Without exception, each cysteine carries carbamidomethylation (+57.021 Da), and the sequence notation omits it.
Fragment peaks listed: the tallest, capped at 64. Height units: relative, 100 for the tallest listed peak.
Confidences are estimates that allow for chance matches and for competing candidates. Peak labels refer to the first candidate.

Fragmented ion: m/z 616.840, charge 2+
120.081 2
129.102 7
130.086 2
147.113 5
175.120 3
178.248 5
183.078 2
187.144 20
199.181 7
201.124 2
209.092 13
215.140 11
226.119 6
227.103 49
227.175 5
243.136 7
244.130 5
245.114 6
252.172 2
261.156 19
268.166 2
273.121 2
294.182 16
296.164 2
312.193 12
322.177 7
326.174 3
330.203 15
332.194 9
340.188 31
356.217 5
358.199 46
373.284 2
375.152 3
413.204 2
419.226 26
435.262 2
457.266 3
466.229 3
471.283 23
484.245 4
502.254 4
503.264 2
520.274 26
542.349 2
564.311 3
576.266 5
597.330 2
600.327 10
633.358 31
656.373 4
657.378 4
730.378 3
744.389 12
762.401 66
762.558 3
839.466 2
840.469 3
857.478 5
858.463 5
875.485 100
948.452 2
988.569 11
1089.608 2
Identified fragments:
y1 +K: 147.113
y2 +N: 261.156
y3 +A: 332.194
y4 +S: 419.226
y5 +T: 520.274
y6 +L: 633.358
y7 +E: 762.401
y8 +L: 875.485
y9 +I: 988.569
y10 +T: 1089.608
b2 +(ac)-TT: 245.114
b3 +I: 358.199
b4 +L: 471.283
b5 +E: 600.327
y1-18: 129.102
y1-17: 130.086
y2-17: 244.130
y7-18: 744.389
y8-18: 857.478
y8-17: 858.463
b2-18: 227.103
b3-18: 340.188
a3: 330.203
internal TI-28: 187.144
internal IL-28: 199.181
internal TI: 215.140
internal IL: 227.175
internal LE: 243.136
internal SAN: 273.121
internal ILE: 356.217
internal TILE: 457.266
Putative IDs: {"(ac)-TTILELTSANK": "99%"}
Mods: acetylation on the N-terminus
Molecular formula: C53H93N13O20
Calculated mass: 1231.6660 Da
Bonds covered: 10 of 10
From protein: E1 ubiquitin-activating enzyme (uba-1, Q27481)
Observed mass: 1231.665 Da
Order not shown by the fragments: none

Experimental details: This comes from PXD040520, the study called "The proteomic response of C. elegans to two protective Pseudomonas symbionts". Taxon: Caenorhabditis elegans. Recorded for this sample: material: whole body; genotype: wild type; treatment: Pseudomonas lurida MYb11; time: 12 h post L4 (young adult); medium: peptone-free medium plates. The digestion used trypsin. Instrument used: Orbitrap Fusion Lumos. Fragmentation used: HCD.